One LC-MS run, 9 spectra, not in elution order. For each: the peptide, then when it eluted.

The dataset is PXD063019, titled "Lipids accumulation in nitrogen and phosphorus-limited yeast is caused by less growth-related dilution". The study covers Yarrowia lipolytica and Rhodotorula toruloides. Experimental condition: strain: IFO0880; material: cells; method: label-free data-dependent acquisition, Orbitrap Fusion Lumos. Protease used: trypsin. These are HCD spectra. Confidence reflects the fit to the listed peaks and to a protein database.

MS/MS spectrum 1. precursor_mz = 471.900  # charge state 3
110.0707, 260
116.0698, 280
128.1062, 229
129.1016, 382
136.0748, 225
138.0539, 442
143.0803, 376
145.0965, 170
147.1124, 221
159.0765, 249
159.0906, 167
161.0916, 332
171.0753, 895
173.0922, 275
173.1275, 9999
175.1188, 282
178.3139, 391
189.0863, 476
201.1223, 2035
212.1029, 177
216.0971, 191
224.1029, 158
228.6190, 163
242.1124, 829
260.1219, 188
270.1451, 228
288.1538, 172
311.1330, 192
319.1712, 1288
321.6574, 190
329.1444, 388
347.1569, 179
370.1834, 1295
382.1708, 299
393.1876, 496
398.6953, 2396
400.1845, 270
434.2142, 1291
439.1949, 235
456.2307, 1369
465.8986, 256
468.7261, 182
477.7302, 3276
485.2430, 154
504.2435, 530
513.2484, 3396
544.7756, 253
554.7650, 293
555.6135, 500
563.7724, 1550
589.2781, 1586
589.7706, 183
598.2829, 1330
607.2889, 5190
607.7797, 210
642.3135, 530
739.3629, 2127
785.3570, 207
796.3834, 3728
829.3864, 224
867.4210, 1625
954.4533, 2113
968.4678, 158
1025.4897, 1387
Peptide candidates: {"SLSTASAGPWHGSR": "almost certain, 99%"}
Annotated peaks:
- 175.1188: y1
- 319.1712: y3
- 456.2307: y4
- 228.6190: y4^2+
- 642.3135: y5
- 321.6574: y5^2+
- 739.3629: y6
- 370.1834: y6^2+
- 796.3834: y7
- 398.6953: y7^2+
- 867.4210: y8
- 434.2142: y8^2+
- 954.4533: y9
- 477.7302: y9^2+
- 1025.4897: y10
- 513.2484: y10^2+
- 563.7724: y11^2+
- 607.2889: y12^2+
- 201.1223: b2
- 288.1538: b3
- 468.7261: y9-H2O^2+
- 504.2435: y10-H2O^2+
- 554.7650: y11-H2O^2+
- 598.2829: y12-H2O^2+
- 270.1451: b3-H2O
- 173.1275: a2
- 465.8986: precursor-H2O^3+
- 145.0965: int(TA-CO)
- 159.0765: int(AS)
- 161.0916: int(ST-CO)
- 171.0753: int(ST-H2O)
- 173.0922: int(TA)
- 189.0863: int(ST)
- 216.0971: int(SAG)
- 242.1124: int(STA-H2O)
- 260.1219: int(STA)
- 347.1569: int(STAS)
- 110.0707: imm(H)
- 159.0906: imm(W)
tR = 32.1 min

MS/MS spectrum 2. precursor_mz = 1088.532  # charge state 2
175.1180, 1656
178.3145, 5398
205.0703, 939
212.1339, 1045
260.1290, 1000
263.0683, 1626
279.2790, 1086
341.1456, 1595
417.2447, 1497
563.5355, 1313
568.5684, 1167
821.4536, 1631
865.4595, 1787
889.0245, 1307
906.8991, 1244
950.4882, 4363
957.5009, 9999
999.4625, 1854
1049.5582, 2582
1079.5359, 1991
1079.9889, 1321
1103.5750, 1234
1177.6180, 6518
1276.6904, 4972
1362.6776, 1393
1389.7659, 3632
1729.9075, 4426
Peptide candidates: {"M[Oxidation]DPSPDQLVQVEQLYLER": "almost certain, 99%"}
Annotated peaks:
- 175.1180: y1
- 417.2447: y3
- 821.4536: y6
- 950.4882: y7
- 1049.5582: y8
- 1177.6180: y9
- 1276.6904: y10
- 1389.7659: y11
- 1729.9075: y14
- 865.4595: y14^2+
- 957.5009: y16^2+
- 263.0683: b2
- 1079.5359: precursor-H2O^2+
- 341.1456: int(PDQ)
tR = 82.0 min

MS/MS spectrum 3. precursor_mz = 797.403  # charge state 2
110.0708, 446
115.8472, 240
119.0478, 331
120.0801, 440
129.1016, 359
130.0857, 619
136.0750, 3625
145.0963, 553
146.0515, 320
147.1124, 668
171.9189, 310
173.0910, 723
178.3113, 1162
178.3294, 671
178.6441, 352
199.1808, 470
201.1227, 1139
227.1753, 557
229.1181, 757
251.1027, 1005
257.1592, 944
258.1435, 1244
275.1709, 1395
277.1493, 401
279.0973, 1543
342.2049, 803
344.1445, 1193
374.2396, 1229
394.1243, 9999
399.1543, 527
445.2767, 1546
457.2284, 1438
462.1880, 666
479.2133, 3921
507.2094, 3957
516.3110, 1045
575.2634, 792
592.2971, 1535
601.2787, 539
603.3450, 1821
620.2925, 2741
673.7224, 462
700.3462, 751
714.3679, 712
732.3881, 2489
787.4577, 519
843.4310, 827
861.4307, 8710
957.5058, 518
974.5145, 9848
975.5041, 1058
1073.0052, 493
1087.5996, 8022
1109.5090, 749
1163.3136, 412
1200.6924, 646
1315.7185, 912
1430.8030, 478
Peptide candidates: {"YDDILIEESAAVQK": "almost certain, 99%"}
Annotated peaks:
- 147.1124: y1
- 275.1709: y2
- 374.2396: y3
- 445.2767: y4
- 516.3110: y5
- 603.3450: y6
- 732.3881: y7
- 861.4307: y8
- 974.5145: y9
- 1087.5996: y10
- 1200.6924: y11
- 1315.7185: y12
- 279.0973: b2
- 394.1243: b3
- 507.2094: b4
- 620.2925: b5
- 129.1016: y1-H2O
- 130.0857: y1-NH3
- 257.1592: y2-H2O
- 258.1435: y2-NH3
- 251.1027: a2
- 479.2133: a4
- 592.2971: a5
- 199.1808: int(IL-CO)
- 201.1227: int(DI-CO)
- 227.1753: int(IL)
- 229.1181: int(DI)
- 342.2049: int(DIL)
- 344.1445: int(DDI)
- 457.2284: int(DDIL)
- 136.0750: imm(Y)
tR = 70.7 min

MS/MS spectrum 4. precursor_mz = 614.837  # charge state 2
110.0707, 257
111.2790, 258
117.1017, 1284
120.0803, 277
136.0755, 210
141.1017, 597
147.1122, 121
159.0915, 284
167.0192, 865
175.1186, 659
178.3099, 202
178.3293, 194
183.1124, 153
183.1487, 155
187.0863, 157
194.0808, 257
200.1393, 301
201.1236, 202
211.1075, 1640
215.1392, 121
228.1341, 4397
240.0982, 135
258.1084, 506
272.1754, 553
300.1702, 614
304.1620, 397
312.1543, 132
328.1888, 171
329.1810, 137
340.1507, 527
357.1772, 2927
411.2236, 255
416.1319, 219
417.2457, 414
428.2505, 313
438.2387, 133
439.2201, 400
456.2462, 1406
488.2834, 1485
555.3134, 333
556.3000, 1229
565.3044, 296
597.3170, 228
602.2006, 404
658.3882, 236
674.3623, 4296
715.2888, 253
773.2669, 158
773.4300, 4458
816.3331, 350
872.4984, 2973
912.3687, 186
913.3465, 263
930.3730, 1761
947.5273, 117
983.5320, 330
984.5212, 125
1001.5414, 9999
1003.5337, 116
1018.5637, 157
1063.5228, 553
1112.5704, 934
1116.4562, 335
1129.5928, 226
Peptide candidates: {"VQEVVWAIER": "almost certain, 99%"}
Annotated peaks:
- 175.1186: y1
- 304.1620: y2
- 417.2457: y3
- 488.2834: y4
- 674.3623: y5
- 773.4300: y6
- 872.4984: y7
- 1001.5414: y8
- 1129.5928: y9
- 565.3044: y9^2+
- 228.1341: b2
- 357.1772: b3
- 456.2462: b4
- 555.3134: b5
- 983.5320: y8-H2O
- 984.5212: y8-NH3
- 1112.5704: y9-NH3
- 556.3000: y9-H2O^2+
- 211.1075: b2-NH3
- 340.1507: b3-NH3
- 438.2387: b4-H2O
- 439.2201: b4-NH3
- 200.1393: a2
- 329.1810: a3
- 428.2505: a4
- 240.0982: int(QE-H2O)
- 258.1084: int(QE)
- 328.1888: int(EVV)
- 159.0915: imm(W)
tR = 59.7 min

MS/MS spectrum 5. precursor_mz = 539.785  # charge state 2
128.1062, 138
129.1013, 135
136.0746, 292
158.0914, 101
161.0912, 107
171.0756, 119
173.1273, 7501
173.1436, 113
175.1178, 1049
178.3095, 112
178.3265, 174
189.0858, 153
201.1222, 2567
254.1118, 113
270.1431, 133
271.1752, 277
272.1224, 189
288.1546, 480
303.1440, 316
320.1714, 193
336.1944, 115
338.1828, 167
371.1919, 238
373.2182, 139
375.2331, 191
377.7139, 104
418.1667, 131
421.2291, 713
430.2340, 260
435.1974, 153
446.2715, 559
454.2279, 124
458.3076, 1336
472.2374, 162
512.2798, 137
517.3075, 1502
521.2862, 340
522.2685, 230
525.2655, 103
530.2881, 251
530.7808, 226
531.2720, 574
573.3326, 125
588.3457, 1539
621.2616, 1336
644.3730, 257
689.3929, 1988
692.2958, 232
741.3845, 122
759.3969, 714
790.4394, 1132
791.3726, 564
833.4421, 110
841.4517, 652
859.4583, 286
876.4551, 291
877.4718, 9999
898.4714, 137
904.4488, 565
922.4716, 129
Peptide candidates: {"YRDADAVIR": "almost certain, 99%"}
Annotated peaks:
- 175.1178: y1
- 458.3076: y4
- 573.3326: y5
- 644.3730: y6
- 759.3969: y7
- 320.1714: b2
- 435.1974: b3
- 621.2616: b5
- 692.2958: b6
- 791.3726: b7
- 904.4488: b8
- 158.0914: y1-NH3
- 271.1752: y2-NH3
- 741.3845: y7-H2O
- 371.1919: y7-H2O^2+
- 898.4714: y8-NH3
- 303.1440: b2-NH3
- 418.1667: b3-NH3
- 876.4551: a8
- 530.7808: precursor-H2O^2+
- 531.2720: precursor-NH3^2+
- 136.0746: imm(Y)
tR = 24.9 min

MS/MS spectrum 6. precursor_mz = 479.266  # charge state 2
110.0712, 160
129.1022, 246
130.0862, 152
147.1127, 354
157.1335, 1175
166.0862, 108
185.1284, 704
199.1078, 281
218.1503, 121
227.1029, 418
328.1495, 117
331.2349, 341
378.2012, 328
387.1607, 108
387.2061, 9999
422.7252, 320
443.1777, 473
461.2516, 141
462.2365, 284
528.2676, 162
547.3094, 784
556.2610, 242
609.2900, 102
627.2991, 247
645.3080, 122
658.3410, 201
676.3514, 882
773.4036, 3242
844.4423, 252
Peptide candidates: {"LAPETDLAK": "almost certain, 99%"}
Annotated peaks:
- 147.1127: y1
- 218.1503: y2
- 331.2349: y3
- 547.3094: y5
- 676.3514: y6
- 773.4036: y7
- 387.2061: y7^2+
- 844.4423: y8
- 422.7252: y8^2+
- 185.1284: b2
- 627.2991: b6
- 129.1022: y1-H2O
- 130.0862: y1-NH3
- 658.3410: y6-H2O
- 378.2012: y7-H2O^2+
- 609.2900: b6-H2O
- 157.1335: a2
- 199.1078: int(PE-CO)
- 227.1029: int(PE)
- 328.1495: int(PET)
- 443.1777: int(PETD)
- 556.2610: int(PETDL)
tR = 33.6 min

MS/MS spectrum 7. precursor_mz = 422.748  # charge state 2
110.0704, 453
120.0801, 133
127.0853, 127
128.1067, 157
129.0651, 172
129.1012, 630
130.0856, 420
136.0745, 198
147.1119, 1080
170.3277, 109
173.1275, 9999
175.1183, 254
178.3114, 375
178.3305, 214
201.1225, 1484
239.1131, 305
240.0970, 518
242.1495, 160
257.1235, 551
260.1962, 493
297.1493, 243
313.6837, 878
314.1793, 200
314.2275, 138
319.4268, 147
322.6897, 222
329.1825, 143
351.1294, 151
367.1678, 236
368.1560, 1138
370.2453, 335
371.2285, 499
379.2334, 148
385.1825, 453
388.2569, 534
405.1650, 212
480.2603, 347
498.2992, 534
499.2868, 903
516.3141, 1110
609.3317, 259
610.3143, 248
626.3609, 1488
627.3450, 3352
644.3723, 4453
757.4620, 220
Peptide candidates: {"SLQQQLK": "almost certain, 99%"}
Annotated peaks:
- 147.1119: y1
- 260.1962: y2
- 388.2569: y3
- 516.3141: y4
- 644.3723: y5
- 322.6897: y5^2+
- 757.4620: y6
- 379.2334: y6^2+
- 201.1225: b2
- 329.1825: b3
- 129.1012: y1-H2O
- 130.0856: y1-NH3
- 370.2453: y3-H2O
- 371.2285: y3-NH3
- 499.2868: y4-NH3
- 627.3450: y5-NH3
- 314.1793: y5-NH3^2+
- 173.1275: a2
- 242.1495: int(LQ)
- 257.1235: int(QQ)
- 385.1825: int(QQQ)
tR = 23.5 min

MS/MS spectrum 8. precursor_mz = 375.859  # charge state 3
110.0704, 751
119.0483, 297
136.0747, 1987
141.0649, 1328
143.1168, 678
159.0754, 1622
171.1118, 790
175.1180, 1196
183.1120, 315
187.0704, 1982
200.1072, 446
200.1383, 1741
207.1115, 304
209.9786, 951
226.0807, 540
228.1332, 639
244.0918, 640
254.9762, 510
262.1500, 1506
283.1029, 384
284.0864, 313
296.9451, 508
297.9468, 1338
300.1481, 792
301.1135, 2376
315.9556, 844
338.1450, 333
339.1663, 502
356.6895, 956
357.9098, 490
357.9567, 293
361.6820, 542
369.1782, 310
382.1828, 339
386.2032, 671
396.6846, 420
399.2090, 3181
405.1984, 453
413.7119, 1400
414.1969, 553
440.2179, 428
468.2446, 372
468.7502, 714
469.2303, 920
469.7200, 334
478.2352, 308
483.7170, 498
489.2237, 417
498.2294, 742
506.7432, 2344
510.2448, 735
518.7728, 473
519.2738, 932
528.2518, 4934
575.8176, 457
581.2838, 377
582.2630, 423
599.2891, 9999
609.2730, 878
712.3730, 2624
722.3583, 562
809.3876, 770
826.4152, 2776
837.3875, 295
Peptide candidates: {"LGENLAEHSR": "almost certain, 99%"}
Annotated peaks:
- 175.1180: y1
- 262.1500: y2
- 399.2090: y3
- 200.1072: y3^2+
- 528.2518: y4
- 599.2891: y5
- 300.1481: y5^2+
- 712.3730: y6
- 356.6895: y6^2+
- 826.4152: y7
- 413.7119: y7^2+
- 478.2352: y8^2+
- 506.7432: y9^2+
- 171.1118: b2
- 414.1969: b4
- 382.1828: y3-NH3
- 510.2448: y4-H2O
- 582.2630: y5-NH3
- 809.3876: y7-NH3
- 405.1984: y7-NH3^2+
- 469.2303: y8-H2O^2+
- 469.7200: y8-NH3^2+
- 498.2294: y9-NH3^2+
- 143.1168: a2
- 386.2032: a4
- 159.0754: int(GE-CO)
- 187.0704: int(GE)
- 200.1383: int(NL-CO)
- 226.0807: int(EN-H2O)
- 228.1332: int(NL)
- 244.0918: int(EN)
- 283.1029: int(GEN-H2O)
- 301.1135: int(GEN)
- 338.1450: int(AEH)
- 110.0704: imm(H)
tR = 22.7 min

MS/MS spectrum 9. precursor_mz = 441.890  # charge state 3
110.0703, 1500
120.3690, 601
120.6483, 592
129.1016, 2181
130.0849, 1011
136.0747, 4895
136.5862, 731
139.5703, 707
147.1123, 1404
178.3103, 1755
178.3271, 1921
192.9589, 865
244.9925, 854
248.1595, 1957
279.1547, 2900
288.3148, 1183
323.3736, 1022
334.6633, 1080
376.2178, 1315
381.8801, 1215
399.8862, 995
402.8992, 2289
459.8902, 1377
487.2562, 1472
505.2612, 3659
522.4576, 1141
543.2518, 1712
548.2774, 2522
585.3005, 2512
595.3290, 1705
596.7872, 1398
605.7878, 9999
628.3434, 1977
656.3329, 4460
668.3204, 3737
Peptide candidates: {"IDREAAYEQTK": "almost certain, 99%"}
Annotated peaks:
- 147.1123: y1
- 248.1595: y2
- 376.2178: y3
- 505.2612: y4
- 668.3204: y5
- 334.6633: y5^2+
- 548.2774: y9^2+
- 605.7878: y10^2+
- 585.3005: b5
- 656.3329: b6
- 129.1016: y1-H2O
- 130.0849: y1-NH3
- 487.2562: y4-H2O
- 596.7872: y10-H2O^2+
- 628.3434: a6
- 136.0747: imm(Y)
tR = 17.7 min